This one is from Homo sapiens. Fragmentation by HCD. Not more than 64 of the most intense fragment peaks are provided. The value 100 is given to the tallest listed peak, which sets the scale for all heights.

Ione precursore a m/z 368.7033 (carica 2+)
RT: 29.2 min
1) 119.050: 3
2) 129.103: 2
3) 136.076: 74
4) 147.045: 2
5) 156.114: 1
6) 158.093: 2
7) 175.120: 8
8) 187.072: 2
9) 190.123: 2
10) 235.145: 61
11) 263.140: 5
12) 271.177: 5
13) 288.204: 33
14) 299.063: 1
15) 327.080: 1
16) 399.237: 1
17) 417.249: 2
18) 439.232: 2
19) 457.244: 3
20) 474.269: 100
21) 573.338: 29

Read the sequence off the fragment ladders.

Charge 2+ and m/z 368.7033 put the neutral mass of the precursor at 735.392 Da.

For the y series, read from the C-terminus and start from water plus a proton (19.018):
y1 175.120: +156.102 = R
y2 288.204: +113.084 = L/I
y3 417.249: +129.045 = E
y4 474.269: +57.020 = G
y5 573.338: +99.069 = V
Subtracting the last y ion from MH+: 163.06 = Y

For the matched peptide, YVGELR, the calculated mass is 735.392 Da. These steps cannot tell L from I.

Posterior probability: 0.99
Annotated peaks:
| m/z | ion |
|---|---|
| 175.120 | y1 |
| 288.204 | y2 |
| 417.249 | y3 |
| 474.269 | y4 |
| 573.338 | y5 |
| 263.140 | b2 |
| 158.093 | y1-NH3 |
| 271.177 | y2-NH3 |
| 399.237 | y3-H2O |
| 457.244 | y4-NH3 |
| 235.145 | a2 |
| 187.072 | int GE |
| 136.076 | imm(Y) |